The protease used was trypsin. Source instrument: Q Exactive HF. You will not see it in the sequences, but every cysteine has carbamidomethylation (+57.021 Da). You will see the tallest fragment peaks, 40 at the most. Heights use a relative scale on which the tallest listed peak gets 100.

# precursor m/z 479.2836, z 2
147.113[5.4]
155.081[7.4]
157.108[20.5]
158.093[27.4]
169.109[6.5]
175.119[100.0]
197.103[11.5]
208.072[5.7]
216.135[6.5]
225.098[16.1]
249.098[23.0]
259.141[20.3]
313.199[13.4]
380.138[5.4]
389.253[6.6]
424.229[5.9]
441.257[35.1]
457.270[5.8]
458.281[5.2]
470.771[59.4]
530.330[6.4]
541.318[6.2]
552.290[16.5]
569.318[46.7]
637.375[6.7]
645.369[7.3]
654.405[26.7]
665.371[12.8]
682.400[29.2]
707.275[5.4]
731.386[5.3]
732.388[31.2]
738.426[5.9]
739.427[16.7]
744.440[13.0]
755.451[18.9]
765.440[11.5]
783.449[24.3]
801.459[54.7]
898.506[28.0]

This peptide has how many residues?
Number of residues: 8.

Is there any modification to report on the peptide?
No, none to report.

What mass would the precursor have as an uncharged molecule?
956.553 Da. Working: subtract the proton mass 1.00728 from the m/z, then multiply by 2.

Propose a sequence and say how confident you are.
RGVQQLTR
Confidence: 99%
Alternative assignments: nothing close

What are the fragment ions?
mz,ion
175.12,y1
389.25,y3
645.37,y5
744.44,y6
801.46,y7
313.20,b3
441.26,b4
569.32,b5
682.40,b6
783.45,b7
157.11,y1-H2O
158.09,y1-NH3
259.14,y2-NH3
197.10,b2-NH3
424.23,b4-NH3
552.29,b5-NH3
665.37,b6-NH3
765.44,b7-H2O
541.32,a5
654.41,a6
755.45,a7
470.77,parent-NH3++

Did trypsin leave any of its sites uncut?
The count is 1, after R1.